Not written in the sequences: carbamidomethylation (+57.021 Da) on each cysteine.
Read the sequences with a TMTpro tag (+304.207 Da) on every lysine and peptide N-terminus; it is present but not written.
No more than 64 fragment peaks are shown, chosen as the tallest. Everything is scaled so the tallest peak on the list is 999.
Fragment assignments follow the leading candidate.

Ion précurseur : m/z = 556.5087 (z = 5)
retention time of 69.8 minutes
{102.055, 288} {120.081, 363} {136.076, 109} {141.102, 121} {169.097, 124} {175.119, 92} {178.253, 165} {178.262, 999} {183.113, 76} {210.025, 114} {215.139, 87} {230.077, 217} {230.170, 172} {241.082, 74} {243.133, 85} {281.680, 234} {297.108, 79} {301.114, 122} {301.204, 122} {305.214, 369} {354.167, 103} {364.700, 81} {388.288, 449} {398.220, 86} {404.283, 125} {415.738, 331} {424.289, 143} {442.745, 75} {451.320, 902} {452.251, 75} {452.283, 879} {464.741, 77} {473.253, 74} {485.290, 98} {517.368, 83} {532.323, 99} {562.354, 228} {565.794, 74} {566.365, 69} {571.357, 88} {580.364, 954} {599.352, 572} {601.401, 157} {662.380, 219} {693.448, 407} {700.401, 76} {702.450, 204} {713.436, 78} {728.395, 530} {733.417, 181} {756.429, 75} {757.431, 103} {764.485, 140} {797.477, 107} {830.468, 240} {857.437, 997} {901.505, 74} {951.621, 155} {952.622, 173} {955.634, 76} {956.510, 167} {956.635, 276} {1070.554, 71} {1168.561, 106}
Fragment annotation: 102.055 = immonium E, 120.081 = immonium F, 141.102 = PA-CO internal, 169.097 = PA internal, 215.139 = LE-CO internal, 230.077 = ND internal, 243.133 = LE internal, 281.680 = y2-H2O++, 301.114 = NDA internal, 305.214 = intact tag, 424.289 = a1, 451.320 = y1, 452.283 = b1, 562.354 = y2-H2O, 571.357 = a2, 580.364 = y2, 599.352 = b2, 601.401 = PAK internal, 662.380 = KND internal, 693.448 = y3, 700.401 = a3, 713.436 = y7++, 728.395 = b3, 733.417 = AKND internal, 764.485 = y4, 797.477 = y9++, 830.468 = PAKND internal, 857.437 = b4, 901.505 = PAKNDA internal, 956.510 = b5, 1070.554 = b6
Proposed peptide: FFEEVNDPAKNDALEK - confident
Mods: only the fixed ones
Elemental formula: C107[13C]21H199N23[15N]6O38
Precursor mass error: +0.5 ppm
Bond coverage: 12 of 15
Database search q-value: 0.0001
Species: Mus musculus
Measured neutral mass: 2777.507 Da
Residues whose order the peaks leave open: P8-A9, K10-D12

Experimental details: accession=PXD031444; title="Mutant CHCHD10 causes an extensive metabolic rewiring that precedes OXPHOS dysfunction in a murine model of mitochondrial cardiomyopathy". The origin of the sample is Mus musculus. Recorded for this sample: material: heart. Digestion of the proteins employed trypsin. The instrument in this experiment was Orbitrap Fusion Lumos; ions were fragmented by HCD.